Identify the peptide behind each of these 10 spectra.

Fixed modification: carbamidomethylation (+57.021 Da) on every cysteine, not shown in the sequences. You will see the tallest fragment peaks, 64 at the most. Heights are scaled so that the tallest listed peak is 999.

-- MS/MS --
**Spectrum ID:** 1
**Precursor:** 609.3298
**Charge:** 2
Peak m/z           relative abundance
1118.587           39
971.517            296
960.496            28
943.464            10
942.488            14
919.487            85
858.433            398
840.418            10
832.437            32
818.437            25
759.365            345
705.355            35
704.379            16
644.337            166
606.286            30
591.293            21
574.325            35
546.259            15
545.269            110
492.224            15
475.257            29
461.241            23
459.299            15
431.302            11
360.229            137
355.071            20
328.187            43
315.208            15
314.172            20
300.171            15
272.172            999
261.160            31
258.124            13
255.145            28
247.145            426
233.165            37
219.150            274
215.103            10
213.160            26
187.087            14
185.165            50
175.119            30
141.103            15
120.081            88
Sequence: VFIVDVGTDPR [99%]
Mass error: -0.1 ppm
Peaks accounted for: {"120.081": "Imm-F", "175.119": "y1", "185.165": "internal IV-28", "213.160": "internal IV", "215.103": "internal VD", "219.150": "a2", "233.165": "internal FI-28", "247.145": "b2", "255.145": "y2-17", "261.160": "internal FI", "272.172": "y2", "314.172": "internal VDV", "328.187": "internal IVD", "360.229": "b3", "431.302": "a4", "459.299": "b4", "475.257": "internal FIVD", "545.269": "y5", "574.325": "b5", "644.337": "y6", "759.365": "y7", "840.418": "y8-18", "858.433": "y8", "971.517": "y9", "1118.587": "y10"}

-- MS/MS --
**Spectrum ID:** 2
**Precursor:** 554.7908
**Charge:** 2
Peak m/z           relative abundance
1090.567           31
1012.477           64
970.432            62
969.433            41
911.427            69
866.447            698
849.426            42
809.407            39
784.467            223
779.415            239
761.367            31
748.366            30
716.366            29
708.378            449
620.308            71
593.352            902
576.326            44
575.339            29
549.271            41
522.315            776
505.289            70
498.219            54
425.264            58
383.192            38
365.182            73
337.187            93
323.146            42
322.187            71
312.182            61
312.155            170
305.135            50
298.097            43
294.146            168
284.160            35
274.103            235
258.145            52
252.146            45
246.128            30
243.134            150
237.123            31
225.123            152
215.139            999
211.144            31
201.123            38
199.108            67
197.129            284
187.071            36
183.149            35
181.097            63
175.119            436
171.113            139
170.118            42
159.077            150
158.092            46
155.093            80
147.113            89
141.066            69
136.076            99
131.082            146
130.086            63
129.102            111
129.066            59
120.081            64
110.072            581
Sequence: ELSADAPLHR [99%]
Mass error: -0.2 ppm
Peaks accounted for: {"110.072": "Imm-H", "131.082": "internal SA-28", "141.066": "internal SA-18", "158.092": "y1-17", "159.077": "internal SA", "175.119": "y1", "183.149": "internal PL-28", "187.071": "internal AD", "201.123": "internal LS", "211.144": "internal PL", "215.139": "a2", "225.123": "b2-18", "243.134": "b2", "274.103": "internal SAD", "312.155": "b3-18", "383.192": "b4-18", "425.264": "y3", "498.219": "b5-18", "505.289": "y4-17", "522.315": "y4", "576.326": "y5-17", "593.352": "y5", "708.378": "y6", "779.415": "y7", "849.426": "y8-17", "866.447": "y8"}

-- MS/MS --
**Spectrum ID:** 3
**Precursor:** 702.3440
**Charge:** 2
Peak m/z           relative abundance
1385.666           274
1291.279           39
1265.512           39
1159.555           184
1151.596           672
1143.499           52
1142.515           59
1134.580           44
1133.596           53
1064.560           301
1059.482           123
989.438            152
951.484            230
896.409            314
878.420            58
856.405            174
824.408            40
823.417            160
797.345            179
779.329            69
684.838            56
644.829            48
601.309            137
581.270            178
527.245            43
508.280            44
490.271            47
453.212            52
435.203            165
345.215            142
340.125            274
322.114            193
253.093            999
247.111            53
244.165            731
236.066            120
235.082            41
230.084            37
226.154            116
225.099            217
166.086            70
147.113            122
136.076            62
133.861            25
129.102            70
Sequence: DHSLQSEVYTPK [99%]
Mass error: +0.4 ppm
Peaks accounted for: {"129.102": "y1-18", "136.076": "Imm-Y", "147.113": "y1", "225.099": "a2", "226.154": "y2-18", "235.082": "b2-18", "244.165": "y2", "253.093": "b2", "322.114": "b3-18", "340.125": "b3", "345.215": "y3", "435.203": "b4-18", "453.212": "b4", "490.271": "y4-18", "508.280": "y4", "581.270": "b5", "644.829": "y11^2", "779.329": "b7-18", "797.345": "b7", "823.417": "y7", "896.409": "b8", "951.484": "y8", "1059.482": "b9", "1064.560": "y9", "1133.596": "y10-18", "1134.580": "y10-17", "1142.515": "b10-18", "1143.499": "b10-17", "1151.596": "y10"}

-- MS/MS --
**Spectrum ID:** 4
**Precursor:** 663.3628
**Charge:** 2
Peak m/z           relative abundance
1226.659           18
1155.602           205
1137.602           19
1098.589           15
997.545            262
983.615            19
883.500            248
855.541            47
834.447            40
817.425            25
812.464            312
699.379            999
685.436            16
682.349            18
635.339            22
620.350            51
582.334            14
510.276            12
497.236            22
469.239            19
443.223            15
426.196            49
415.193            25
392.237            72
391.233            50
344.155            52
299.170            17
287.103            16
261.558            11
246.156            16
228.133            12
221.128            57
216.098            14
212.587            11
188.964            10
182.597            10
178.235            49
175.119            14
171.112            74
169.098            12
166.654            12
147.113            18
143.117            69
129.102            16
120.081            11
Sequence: VAGTNALPNELAR [99%]
Mass error: +0.9 ppm
Peaks accounted for: {"143.117": "a2", "171.112": "b2", "175.119": "y1", "216.098": "internal TN", "228.133": "b3", "246.156": "y2", "299.170": "internal NAL", "344.155": "internal AGTN", "426.196": "b5-17", "443.223": "b5", "497.236": "b6-17", "682.349": "y6-17", "699.379": "y6", "812.464": "y7", "883.500": "y8", "997.545": "y9", "1098.589": "y10", "1137.602": "y11-18", "1155.602": "y11", "1226.659": "y12"}

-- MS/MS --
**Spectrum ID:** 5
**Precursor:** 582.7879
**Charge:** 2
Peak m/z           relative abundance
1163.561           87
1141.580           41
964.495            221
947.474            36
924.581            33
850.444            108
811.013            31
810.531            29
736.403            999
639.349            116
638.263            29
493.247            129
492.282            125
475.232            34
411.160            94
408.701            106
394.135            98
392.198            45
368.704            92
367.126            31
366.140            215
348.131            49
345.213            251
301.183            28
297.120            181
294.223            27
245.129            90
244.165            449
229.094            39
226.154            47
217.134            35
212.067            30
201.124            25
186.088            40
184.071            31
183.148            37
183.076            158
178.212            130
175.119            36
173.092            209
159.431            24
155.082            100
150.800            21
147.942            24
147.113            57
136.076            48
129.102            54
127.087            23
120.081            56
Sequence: EANNPFFTPK [99%]
Mass error: +0.1 ppm
Peaks accounted for: {"120.081": "Imm-F", "129.102": "y1-18", "147.113": "y1", "173.092": "a2", "183.076": "b2-18", "186.088": "internal AN", "217.134": "internal PF-28", "226.154": "y2-18", "229.094": "internal NN", "244.165": "y2", "245.129": "internal PF", "297.120": "b3-18", "345.213": "y3", "368.704": "y6^2", "392.198": "internal PFF", "411.160": "b4-18", "492.282": "y4", "493.247": "internal PFFT", "639.349": "y5", "736.403": "y6", "850.444": "y7", "964.495": "y8"}

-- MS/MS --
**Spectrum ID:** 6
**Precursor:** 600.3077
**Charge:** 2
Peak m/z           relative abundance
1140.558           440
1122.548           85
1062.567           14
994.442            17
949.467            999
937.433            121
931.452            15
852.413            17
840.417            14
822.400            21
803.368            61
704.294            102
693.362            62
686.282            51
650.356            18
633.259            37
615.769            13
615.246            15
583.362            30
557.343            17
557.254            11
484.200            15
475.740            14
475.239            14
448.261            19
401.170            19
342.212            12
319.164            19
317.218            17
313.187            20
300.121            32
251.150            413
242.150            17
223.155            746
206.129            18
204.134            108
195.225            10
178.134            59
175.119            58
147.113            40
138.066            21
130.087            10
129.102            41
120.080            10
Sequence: HIPSDTTMAVK [99%]
Mass error: -0.6 ppm
Peaks accounted for: {"129.102": "y1-18", "130.087": "y1-17", "147.113": "y1", "223.155": "a2", "251.150": "b2", "300.121": "internal PSD", "317.218": "y3", "401.170": "internal PSDT", "448.261": "y4", "475.239": "y9^2", "475.740": "y9^2 13C", "633.259": "internal PSDTTM", "650.356": "y6", "852.413": "y8", "931.452": "y9-18", "949.467": "y9"}

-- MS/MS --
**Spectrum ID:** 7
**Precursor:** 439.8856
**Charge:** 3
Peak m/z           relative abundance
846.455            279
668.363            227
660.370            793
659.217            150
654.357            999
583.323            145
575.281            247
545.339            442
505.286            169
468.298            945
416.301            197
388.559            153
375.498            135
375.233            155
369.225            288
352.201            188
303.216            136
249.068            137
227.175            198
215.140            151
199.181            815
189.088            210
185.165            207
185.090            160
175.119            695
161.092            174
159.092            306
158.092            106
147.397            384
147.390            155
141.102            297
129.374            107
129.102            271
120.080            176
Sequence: APSTDWDEIKR [99%]
Mass error: -0.8 ppm
Peaks accounted for: {"141.102": "a2", "158.092": "y1-17", "159.092": "Imm-W", "175.119": "y1", "303.216": "y2", "416.301": "y3", "545.339": "y4", "575.281": "y9^2", "660.370": "y5", "846.455": "y6"}

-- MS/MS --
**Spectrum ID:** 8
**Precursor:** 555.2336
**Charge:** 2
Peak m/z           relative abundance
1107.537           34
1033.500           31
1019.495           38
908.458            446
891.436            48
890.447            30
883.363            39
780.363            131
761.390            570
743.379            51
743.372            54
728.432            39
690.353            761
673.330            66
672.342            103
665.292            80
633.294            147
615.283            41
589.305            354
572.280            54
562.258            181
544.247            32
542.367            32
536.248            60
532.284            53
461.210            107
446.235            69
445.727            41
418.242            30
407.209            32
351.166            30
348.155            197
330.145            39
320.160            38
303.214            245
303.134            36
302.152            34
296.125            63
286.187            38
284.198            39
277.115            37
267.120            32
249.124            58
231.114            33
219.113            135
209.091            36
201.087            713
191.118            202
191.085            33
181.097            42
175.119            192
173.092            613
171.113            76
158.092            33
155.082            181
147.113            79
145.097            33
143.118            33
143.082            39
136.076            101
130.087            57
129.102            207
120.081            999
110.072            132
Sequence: EPSMEEMTR [90%]
Mass error: -0.2 ppm
Peaks accounted for: {"158.092": "y1-17", "175.119": "y1", "209.091": "b2-18", "296.125": "b3-18", "407.209": "y3", "536.248": "y4", "665.292": "y5", "883.363": "y7"}

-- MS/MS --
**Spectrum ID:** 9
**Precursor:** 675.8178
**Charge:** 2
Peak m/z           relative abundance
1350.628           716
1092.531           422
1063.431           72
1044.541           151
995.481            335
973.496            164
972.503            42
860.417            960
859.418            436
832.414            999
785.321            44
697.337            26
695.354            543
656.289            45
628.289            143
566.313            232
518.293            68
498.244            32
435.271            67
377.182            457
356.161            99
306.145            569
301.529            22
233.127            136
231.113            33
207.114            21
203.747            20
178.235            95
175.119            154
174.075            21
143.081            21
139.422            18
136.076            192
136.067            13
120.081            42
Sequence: [Gln->pyro-Glu]-QFPYHEMFIR [99%]
Mass error: -1.2 ppm
Peaks accounted for: {"120.081": "Imm-F", "136.076": "Imm-Y", "175.119": "y1", "231.113": "a2", "356.161": "b3", "435.271": "y3", "498.244": "y7^2", "566.313": "y4", "628.289": "a5", "656.289": "b5", "695.354": "y5", "785.321": "b6", "832.414": "y6", "995.481": "y7", "1063.431": "b8", "1092.531": "y8", "1350.628": "precursor"}

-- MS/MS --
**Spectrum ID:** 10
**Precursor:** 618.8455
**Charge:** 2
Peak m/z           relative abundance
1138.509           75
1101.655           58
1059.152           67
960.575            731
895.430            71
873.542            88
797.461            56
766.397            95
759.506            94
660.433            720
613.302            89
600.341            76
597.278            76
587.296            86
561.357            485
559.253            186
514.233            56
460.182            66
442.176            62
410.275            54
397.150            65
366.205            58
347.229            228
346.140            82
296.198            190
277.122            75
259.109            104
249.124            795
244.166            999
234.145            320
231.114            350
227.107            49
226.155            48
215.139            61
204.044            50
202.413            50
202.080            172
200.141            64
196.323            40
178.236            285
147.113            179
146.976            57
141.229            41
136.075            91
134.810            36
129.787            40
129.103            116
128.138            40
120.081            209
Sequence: EFSNVVTIISK [99%]
Mass error: +0.2 ppm
Peaks accounted for: {"120.081": "Imm-F", "129.103": "y1-18", "147.113": "y1", "215.139": "internal TI", "234.145": "y2", "249.124": "a2", "259.109": "b2-18", "277.122": "b2", "346.140": "b3-18", "347.229": "y3", "460.182": "b4-18", "559.253": "b5-18", "561.357": "y5", "660.433": "y6", "759.506": "y7", "873.542": "y8", "960.575": "y9"}

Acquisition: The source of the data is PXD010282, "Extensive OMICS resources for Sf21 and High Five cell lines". Species listed for the study: Spodoptera frugiperda and Trichoplusia ni. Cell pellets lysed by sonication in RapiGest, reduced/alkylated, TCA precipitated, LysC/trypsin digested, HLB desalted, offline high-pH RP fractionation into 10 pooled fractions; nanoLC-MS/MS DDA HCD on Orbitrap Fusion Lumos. Enzyme used for proteolysis: trypsin. Processing: isotope clusters collapsed and converted to charge 1; other peaks left as measured.